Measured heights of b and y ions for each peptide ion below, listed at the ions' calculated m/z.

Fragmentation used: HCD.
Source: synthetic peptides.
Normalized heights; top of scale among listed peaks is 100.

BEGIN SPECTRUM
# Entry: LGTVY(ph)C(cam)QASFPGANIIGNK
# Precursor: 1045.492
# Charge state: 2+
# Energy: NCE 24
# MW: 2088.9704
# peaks
318.177;27 [y3]
431.261;15 [y4]
614.259;6 [b5]
658.388;6 [y6]
774.289;3 [b6]
883.500;100 [y9]
902.348;5 [b7]
973.385;14 [b8]
1030.568;27 [y10]
1060.417;4 [b9]
1117.600;29 [y11]
1188.637;17 [y12]
1207.485;20 [b10]
1476.726;10 [y14]
1719.756;3 [y15]
1772.808;9 [b16]
END SPECTRUM

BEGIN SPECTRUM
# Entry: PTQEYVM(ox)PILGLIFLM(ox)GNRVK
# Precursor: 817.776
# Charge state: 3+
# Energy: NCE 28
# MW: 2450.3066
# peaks
147.113;7 [y1]
199.108;35 [b2]
246.181;5 [y2]
327.166;29 [b3]
417.237;4 [y7++]
456.209;51 [b4]
490.771;15 [y8++]
547.313;7 [y9++]
573.347;20 [y5]
603.855;4 [y10++]
619.272;33 [b5]
632.366;9 [y11++]
688.908;13 [y12++]
718.341;33 [b6]
720.382;24 [y6]
793.976;100 [y14++]
833.466;31 [y7]
865.376;51 [b7]
867.494;58 [y15++]
917.028;49 [y16++]
980.535;53 [y8]
998.560;56 [y17++]
1063.081;42 [y18++]
1075.513;11 [b9]
1093.619;29 [y9]
1127.110;29 [y19++]
1177.634;15 [y20++]
1188.597;5 [b10]
1206.703;7 [y10]
1245.618;22 [b11]
1263.724;38 [y11]
1358.702;9 [b12]
1376.808;22 [y12]
1586.945;20 [y14]
END SPECTRUM

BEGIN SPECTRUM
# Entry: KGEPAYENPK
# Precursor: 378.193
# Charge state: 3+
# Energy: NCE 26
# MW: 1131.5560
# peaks
147.113;5 [y1]
244.166;58 [y2]
315.166;58 [b3]
325.661;20 [y5++]
358.208;26 [y3]
412.219;73 [b4]
483.256;59 [b5]
487.251;56 [y4]
650.314;100 [y5]
721.352;6 [y6]
END SPECTRUM

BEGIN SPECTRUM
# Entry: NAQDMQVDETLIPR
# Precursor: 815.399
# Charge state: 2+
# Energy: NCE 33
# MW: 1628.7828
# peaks
175.119;22 [y1]
186.087;17 [b2]
272.172;100 [y2]
314.146;20 [b3]
385.256;23 [y3]
429.173;22 [b4]
498.340;8 [y4]
560.213;6 [b5]
599.388;19 [y5]
688.272;3 [b6]
728.430;27 [y6]
758.377;1 [y13++]
787.340;3 [b7]
843.457;51 [y7]
942.525;44 [y8]
1070.584;35 [y9]
1201.625;31 [y10]
1316.651;38 [y11]
1444.710;7 [y12]
END SPECTRUM

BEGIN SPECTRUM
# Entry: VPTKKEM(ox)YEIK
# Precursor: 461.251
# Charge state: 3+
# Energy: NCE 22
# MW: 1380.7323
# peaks
147.113;3 [y1]
197.128;4 [b2]
260.197;15 [y2]
542.789;3 [y8++]
561.779;19 [b9++]
593.313;33 [y9++]
618.321;7 [b10++]
641.839;100 [y10++]
END SPECTRUM

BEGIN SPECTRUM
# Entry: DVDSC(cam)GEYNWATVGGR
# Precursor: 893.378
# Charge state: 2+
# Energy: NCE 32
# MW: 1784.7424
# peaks
175.119;12 [y1]
215.103;40 [b2]
232.140;11 [y2]
289.162;100 [y3]
330.130;31 [b3]
388.230;37 [y4]
417.162;14 [b4]
489.278;58 [y5]
560.315;65 [y6]
577.192;4 [b5]
746.394;47 [y7]
763.256;7 [b7]
860.437;57 [y8]
926.320;3 [b8]
1023.501;79 [y9]
1152.543;23 [y10]
1209.565;81 [y11]
1226.442;4 [b10]
1369.595;31 [y12]
1456.627;18 [y13]
1571.654;15 [y14]
END SPECTRUM

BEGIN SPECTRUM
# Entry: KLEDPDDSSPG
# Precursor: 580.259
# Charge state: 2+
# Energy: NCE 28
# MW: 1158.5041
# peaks
173.092;100 [y2]
260.124;5 [y3]
371.229;2 [b3]
486.256;6 [b4]
674.263;1 [y7]
813.362;2 [b7]
900.395;4 [b8]
987.427;46 [b9]
END SPECTRUM

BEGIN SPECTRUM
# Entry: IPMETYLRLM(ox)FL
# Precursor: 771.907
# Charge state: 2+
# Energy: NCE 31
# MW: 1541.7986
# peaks
211.144;19 [b2]
279.170;13 [y2]
342.185;4 [b3]
426.206;5 [y3]
471.227;12 [b4]
502.765;5 [b8++]
572.275;4 [b5]
632.825;9 [b10++]
695.391;15 [y5]
706.359;13 [b11++]
715.365;100 [y11++]
735.338;7 [b6]
808.475;18 [y6]
971.538;17 [y7]
1004.523;8 [b8]
1072.586;41 [y8]
1117.607;5 [b9]
1201.629;47 [y9]
1264.643;4 [b10]
1332.669;38 [y10]
1429.722;12 [y11]
END SPECTRUM

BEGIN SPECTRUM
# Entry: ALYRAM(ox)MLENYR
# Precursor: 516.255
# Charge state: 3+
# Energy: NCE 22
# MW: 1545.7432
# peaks
185.128;11 [b2]
347.680;1 [y5++]
361.686;4 [b6++]
413.200;2 [y6++]
427.207;4 [b7++]
452.225;4 [y3]
483.749;2 [b8++]
581.268;15 [y4]
600.287;4 [y9++]
681.818;100 [y10++]
694.352;5 [y5]
722.365;4 [b6]
738.360;8 [y11++]
825.392;3 [y6]
853.406;6 [b7]
END SPECTRUM

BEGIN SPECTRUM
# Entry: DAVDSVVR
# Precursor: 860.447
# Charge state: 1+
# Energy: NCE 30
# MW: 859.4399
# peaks
175.119;31 [y1]
187.071;4 [b2]
274.187;4 [y2]
286.140;8 [b3]
373.256;3 [y3]
401.167;5 [b4]
460.288;100 [y4]
488.199;12 [b5]
575.315;3 [y5]
587.267;7 [b6]
674.383;1 [y6]
686.336;2 [b7]
745.420;58 [y7]
END SPECTRUM

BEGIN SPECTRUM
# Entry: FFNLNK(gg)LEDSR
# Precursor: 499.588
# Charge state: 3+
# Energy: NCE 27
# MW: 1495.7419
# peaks
175.119;4 [y1]
262.151;62 [y2]
295.144;26 [b2]
310.156;3 [y5++]
377.178;31 [y3]
409.187;21 [b3]
431.225;21 [y6++]
439.730;6 [b6++]
488.246;20 [y7++]
506.221;100 [y4]
522.271;6 [b4]
544.788;33 [y8++]
601.810;51 [y9++]
619.305;72 [y5]
636.314;7 [b5]
675.344;34 [y10++]
861.442;18 [y6]
878.452;9 [b6]
975.485;22 [y7]
1088.569;6 [y8]
END SPECTRUM

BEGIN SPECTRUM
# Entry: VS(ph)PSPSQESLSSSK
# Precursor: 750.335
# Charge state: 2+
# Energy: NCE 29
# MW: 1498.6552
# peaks
147.113;4 [y1]
234.145;7 [y2]
267.074;13 [b2]
321.177;7 [y3]
408.209;9 [y4]
451.159;2 [b4]
521.293;3 [y5]
525.259;100 [y10++]
568.775;6 [y11++]
608.325;12 [y6]
617.302;74 [y12++]
737.368;12 [y7]
865.426;5 [y8]
952.458;10 [y9]
1049.511;99 [y10]
1136.543;35 [y11]
1233.596;14 [y12]
END SPECTRUM

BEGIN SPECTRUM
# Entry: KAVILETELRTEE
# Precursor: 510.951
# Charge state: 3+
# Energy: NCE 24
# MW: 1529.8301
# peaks
148.060;74 [y1]
200.139;2 [b2]
263.192;4 [b5++]
277.103;2 [y2]
299.208;10 [b3]
324.172;6 [y5++]
327.713;10 [b6++]
378.151;7 [y3]
378.237;12 [b7++]
388.693;4 [y6++]
412.292;54 [b4]
439.217;42 [y7++]
442.758;6 [b8++]
503.738;3 [y8++]
525.376;68 [b5]
534.252;40 [y4]
560.280;1 [y9++]
577.351;19 [b10++]
627.874;13 [b11++]
647.336;100 [y5]
654.419;69 [b6]
692.396;81 [b12++]
755.466;16 [b7]
776.378;42 [y6]
877.426;44 [y7]
884.509;16 [b8]
1006.469;6 [y8]
END SPECTRUM